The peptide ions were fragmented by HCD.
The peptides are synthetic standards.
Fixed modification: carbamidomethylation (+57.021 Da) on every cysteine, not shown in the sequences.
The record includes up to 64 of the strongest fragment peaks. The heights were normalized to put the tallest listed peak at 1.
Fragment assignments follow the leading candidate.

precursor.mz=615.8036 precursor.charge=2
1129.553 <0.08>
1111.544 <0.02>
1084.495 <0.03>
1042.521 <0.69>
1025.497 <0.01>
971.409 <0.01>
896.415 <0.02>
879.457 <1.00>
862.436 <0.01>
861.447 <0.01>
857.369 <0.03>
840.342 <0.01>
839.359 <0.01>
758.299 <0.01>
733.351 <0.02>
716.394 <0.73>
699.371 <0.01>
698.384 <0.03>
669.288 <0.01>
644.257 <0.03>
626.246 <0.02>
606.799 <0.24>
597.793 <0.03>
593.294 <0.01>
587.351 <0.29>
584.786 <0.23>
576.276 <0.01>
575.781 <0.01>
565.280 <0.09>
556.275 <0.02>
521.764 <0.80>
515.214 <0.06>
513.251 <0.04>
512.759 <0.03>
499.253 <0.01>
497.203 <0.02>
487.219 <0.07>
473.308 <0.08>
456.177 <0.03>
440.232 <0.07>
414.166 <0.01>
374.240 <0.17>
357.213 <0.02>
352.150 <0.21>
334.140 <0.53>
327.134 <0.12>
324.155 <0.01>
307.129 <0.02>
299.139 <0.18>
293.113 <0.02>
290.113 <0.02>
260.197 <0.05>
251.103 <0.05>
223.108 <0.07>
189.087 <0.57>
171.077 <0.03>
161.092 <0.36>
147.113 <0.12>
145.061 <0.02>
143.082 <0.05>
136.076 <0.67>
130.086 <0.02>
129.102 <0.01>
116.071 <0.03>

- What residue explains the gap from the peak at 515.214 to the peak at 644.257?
  A residue mass of 129.043, that of glutamate (E), matches the observed gap of 129.043.

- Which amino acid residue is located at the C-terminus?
  Lysine, K.

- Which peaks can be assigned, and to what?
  [(129.10, "y1-H2O"), (130.09, "y1-NH3"), (136.08, "imm(Y)"), (147.11, "y1"), (161.09, "a2"), (171.08, "b2-H2O"), (189.09, "b2"), (223.11, "internal-SY-CO"), (251.10, "internal-SY"), (260.20, "y2"), (293.11, "internal-YE"), (299.14, "internal-YY-CO"), (324.16, "a3"), (327.13, "internal-YY"), (334.14, "b3-H2O"), (352.15, "b3"), (357.21, "y3-NH3"), (374.24, "y3"), (414.17, "internal-SYY"), (440.23, "y7^2"), (456.18, "internal-YYE"), (473.31, "y4"), (487.22, "a4"), (497.20, "b4-H2O"), (512.76, "y8-H2O^2"), (513.25, "y8-NH3^2"), (515.21, "b4"), (521.76, "y8^2"), (556.28, "y9-H2O^2"), (565.28, "y9^2"), (587.35, "y5"), (606.80, "p-H2O^2"), (626.25, "b5-H2O"), (644.26, "b5"), (698.38, "y6-H2O"), (699.37, "y6-NH3"), (716.39, "y6"), (758.30, "b6"), (839.36, "b7-H2O"), (840.34, "b7-NH3"), (857.37, "b7"), (861.45, "y7-H2O"), (862.44, "y7-NH3"), (879.46, "y7"), (971.41, "b8"), (1025.50, "y8-NH3"), (1042.52, "y8"), (1084.50, "b9"), (1111.54, "y9-H2O"), (1129.55, "y9")]

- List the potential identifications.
  1. TSYYENVNIK, 0.99

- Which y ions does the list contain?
  y1, y2, y3, y4, y5, y6, y7, y8 and y9.

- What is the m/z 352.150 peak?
  m/z 352.150 is due to b3, that is, the first 3 residues (TSY), charge 1+.

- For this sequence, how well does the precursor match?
  The calculated m/z equals 615.8037; accordingly, the error equals -0.1 ppm.

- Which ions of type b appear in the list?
  b2, b3, b4, b5, b6, b7, b8 and b9.